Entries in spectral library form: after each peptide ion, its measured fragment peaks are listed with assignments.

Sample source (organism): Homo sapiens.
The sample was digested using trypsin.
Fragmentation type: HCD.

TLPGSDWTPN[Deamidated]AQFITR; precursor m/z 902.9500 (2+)
110.072: 25
112.537: 18
115.087: 17
120.081: 51 = imm F
129.103: 30
136.076: 42
147.113: 26
154.367: 22
155.082: 61 = internal PG
159.093: 42 = imm W
175.119: 30 = y1
187.145: 239 = a2
215.139: 44 = b2
235.144: 40
242.114: 72 = internal PGS
263.138: 33
269.949: 31
276.168: 35 = y2
294.182: 31 = b3-H2O
357.142: 377 = internal PGSD
515.223: 67
543.220: 61 = internal PGSDW
626.260: 148
637.280: 121
644.271: 199 = internal PGSDWT
735.415: 307 = y6
795.879: 71 = y14(2+)
832.023: 37
850.439: 146 = y7
856.352: 46
905.007: 39
947.497: 999 = y8
1048.552: 149 = y9
1049.540: 67
1234.614: 157 = y10
1235.633: 140
1493.681: 56 = y13
1590.748: 66 = y14
1816.445: 47
Posterior probability: 98%

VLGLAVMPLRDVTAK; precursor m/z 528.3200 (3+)
119.050: 25
120.081: 119
129.103: 220 = y1-H2O
130.087: 155 = y1-NH3
133.086: 23
136.076: 522
143.118: 284 = internal LG-CO
147.102: 30
147.113: 228 = y1
155.119: 34
171.113: 292 = internal LG
175.119: 41
185.093: 31
185.129: 23 = internal LA
185.165: 999 = a2
197.129: 34
199.181: 21
200.139: 40 = y2-H2O
201.124: 29 = y2-NH3
203.122: 21
213.160: 353 = b2
218.151: 160 = y2
228.133: 22
242.113: 22
242.150: 432 = internal GLA
270.182: 174 = b3
273.030: 28
284.010: 105
284.197: 85 = internal LGL
296.197: 26
302.154: 27 = internal AVM
313.222: 134
319.198: 90 = y3
325.151: 27
341.219: 184 = internal GLAV
355.272: 22
418.267: 70 = y4
426.307: 27
438.239: 26
469.204: 32
475.241: 25
492.247: 21
496.259: 36
496.992: 139
545.339: 23
604.286: 23
607.294: 44
624.315: 28
683.308: 36
689.401: 22 = y6
701.337: 230
771.437: 27
787.379: 40
881.513: 57
899.532: 526 = y8
902.482: 22
953.526: 26
954.534: 28
1030.574: 272 = y9
1054.598: 25
1129.631: 78
1153.657: 32
1200.685: 30 = y11
1224.672: 34
Posterior probability: 90%

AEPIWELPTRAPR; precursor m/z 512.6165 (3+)
120.081: 83
129.103: 40
136.076: 48
141.102: 53
143.118: 38
147.113: 37
155.082: 189
159.092: 113 = imm W
171.113: 36
173.092: 547 = a2
175.120: 107 = y1
183.149: 999
199.181: 33
201.087: 301 = b2
201.124: 37
207.113: 137
211.144: 279
226.119: 31
235.107: 79
268.165: 42
272.173: 80 = y2
288.134: 31
298.140: 35 = b3
299.104: 26
300.171: 38
311.207: 34
316.130: 119
322.141: 25
343.208: 49 = y3
396.225: 25
397.224: 41 = internal PIW
398.238: 32
405.751: 33 = y7(2+)
429.215: 54 = internal IWE
470.271: 25 = y8(2+)
516.314: 32
526.264: 87 = internal EPIW
549.314: 26
563.313: 192 = y9(2+)
605.252: 57
606.337: 83
619.853: 54 = y10(2+)
629.317: 37
639.349: 26 = internal PIWEL
668.381: 126 = y11(2+)
680.384: 188 = y6-NH3
686.419: 91
697.410: 89 = y6
703.389: 124
718.339: 27
721.266: 26
742.412: 33
750.463: 31
790.421: 66
793.469: 81 = y7-NH3
810.496: 31 = y7
821.498: 25
855.496: 30
856.523: 87
922.522: 51
923.510: 25
969.519: 27
1108.583: 47 = y9-NH3
1109.593: 51 = y9-NH3 13C
Posterior probability: 99%

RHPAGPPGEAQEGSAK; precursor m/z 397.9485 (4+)
110.072: 198 = imm H
112.087: 73 = imm R-NH3
115.087: 59
127.087: 55 = internal GP-CO
129.066: 53 = internal AG
129.103: 336 = y1-H2O
130.050: 82
130.087: 151 = y1-NH3
139.098: 73
140.082: 63
147.113: 217 = y1
155.082: 163 = internal GP
157.109: 56
175.119: 399
183.077: 93
192.048: 67
195.077: 49
200.103: 130 = internal AQ
212.139: 59
213.088: 77
218.150: 179 = y2
226.118: 56 = internal PAG
241.082: 152
252.133: 76 = internal GPP
255.145: 206
260.144: 74 = b5(2+)
272.136: 288
272.172: 647
277.140: 64 = b2-NH3
284.124: 103 = internal PGE
294.167: 391 = b2
305.182: 96 = y3
305.992: 136
308.670: 87 = b6(2+)
309.155: 70 = internal GPPG
343.209: 384
344.195: 49 = y4-H2O
362.204: 406 = y4
367.123: 78
380.201: 106
381.175: 112 = internal PPGE
385.706: 56 = b8(2+)
450.228: 58 = b9(2+)
454.242: 127
462.257: 215 = b4
472.252: 439
473.248: 191
491.245: 459 = y5
519.279: 999 = b5
548.269: 51
565.276: 116
583.285: 238
584.278: 131
585.307: 66
600.311: 71
601.298: 89 = y6-H2O
602.277: 430 = y6-NH3
606.290: 87
616.332: 93 = b6
619.306: 138 = y6
654.320: 49
690.344: 151 = y7
770.409: 127 = b8
899.452: 54 = b9
Posterior probability: 90%

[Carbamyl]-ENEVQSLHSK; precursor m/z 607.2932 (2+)
110.072: 254 = imm H
120.081: 429
129.103: 492 = y1-H2O
130.086: 69 = y1-NH3
136.076: 344
145.061: 531 = a1
147.113: 311 = y1
149.045: 63
155.082: 150
167.056: 216
173.056: 999 = b1
175.119: 229
199.072: 76
201.124: 80 = internal SL
204.135: 71
216.098: 253 = internal QS
221.086: 80
225.043: 471
225.098: 131 = internal HS
226.082: 380 = internal NE-H2O
233.165: 342
234.145: 435 = y2
239.095: 755
244.093: 863 = internal NE
253.093: 136
261.159: 72
270.072: 159 = b2-NH3
287.099: 533 = b2
295.103: 171
299.062: 255
304.161: 136
329.184: 84 = internal QSL
338.098: 146
338.182: 147 = internal SLH
343.161: 73 = internal NEV
353.193: 154 = y3-H2O
355.125: 201
371.204: 654 = y3
373.135: 72
388.146: 70 = a3
399.115: 199 = b3-NH3
416.142: 811 = b3
484.288: 160 = y4
515.213: 159 = b4
529.273: 127
530.258: 211
569.343: 395
571.320: 720 = y5
658.358: 128
664.340: 66
681.366: 245 = y6-H2O
682.353: 611 = y6-NH3
691.361: 163
699.377: 896 = y6
781.423: 175 = y7-NH3
787.405: 155
798.450: 898 = y7
909.477: 151 = y8-H2O
927.495: 213 = y8
951.355: 153
952.372: 65
1007.483: 64
1024.508: 131 = y9-NH3
1041.534: 336 = y9
Posterior probability: 99%